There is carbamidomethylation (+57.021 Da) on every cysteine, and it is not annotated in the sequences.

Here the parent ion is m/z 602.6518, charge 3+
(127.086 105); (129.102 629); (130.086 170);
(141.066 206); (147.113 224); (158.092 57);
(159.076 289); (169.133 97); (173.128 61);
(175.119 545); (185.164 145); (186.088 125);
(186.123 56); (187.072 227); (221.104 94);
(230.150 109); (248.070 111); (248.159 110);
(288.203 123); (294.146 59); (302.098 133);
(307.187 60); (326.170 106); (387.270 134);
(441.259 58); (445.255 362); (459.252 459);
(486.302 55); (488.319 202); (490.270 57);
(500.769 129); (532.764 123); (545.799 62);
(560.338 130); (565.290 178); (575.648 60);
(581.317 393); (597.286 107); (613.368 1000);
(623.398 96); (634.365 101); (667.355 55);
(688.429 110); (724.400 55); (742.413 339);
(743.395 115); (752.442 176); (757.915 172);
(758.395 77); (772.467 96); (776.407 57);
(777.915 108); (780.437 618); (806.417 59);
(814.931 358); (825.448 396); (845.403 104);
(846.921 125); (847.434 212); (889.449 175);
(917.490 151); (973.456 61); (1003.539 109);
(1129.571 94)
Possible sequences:
1) INGRPIEHM(ox)EPEVLR, 99%
Mods: oxidation on M9
Share of listed intensity explained: 51%
Cleavages seen: 9 of 14
Source protein: Small ribosomal subunit protein uS9 (DPMN_006283, A0A9D4MRP1)
Residues: 34-48
Protein's organism: Dreissena polymorpha
Precursor neutral mass: 1804.934 Da
Order not fixed by the main ion series: N2-R4, P5-E7, P11-E12
Fragment ions:
ion	m/z
y1	175.119
y2	288.203
y3	387.270
y5	613.368
y5²⁺	307.187
y6	742.413
y7	889.449
y14²⁺	846.921
b4	441.259
b7	780.437
b8	917.490
b8²⁺	459.252
b9²⁺	532.764
b10²⁺	597.286
y1-NH3	158.092
y6-H2O	724.400
y7-CH4SO	825.448
y14-CH4SO²⁺	814.931
b6-NH3	634.365
b10-CH4SO	1129.571
a7	752.442
p-CH4SO³⁺	581.317
int. PEV	326.170

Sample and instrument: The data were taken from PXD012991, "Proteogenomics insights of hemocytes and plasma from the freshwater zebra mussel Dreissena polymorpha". The sample was sourced from Dreissena polymorpha. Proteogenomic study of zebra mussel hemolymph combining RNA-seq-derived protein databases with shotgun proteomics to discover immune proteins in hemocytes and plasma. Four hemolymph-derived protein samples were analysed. Peptides were produced with trypsin as the protease. Instrument of acquisition: Q Exactive.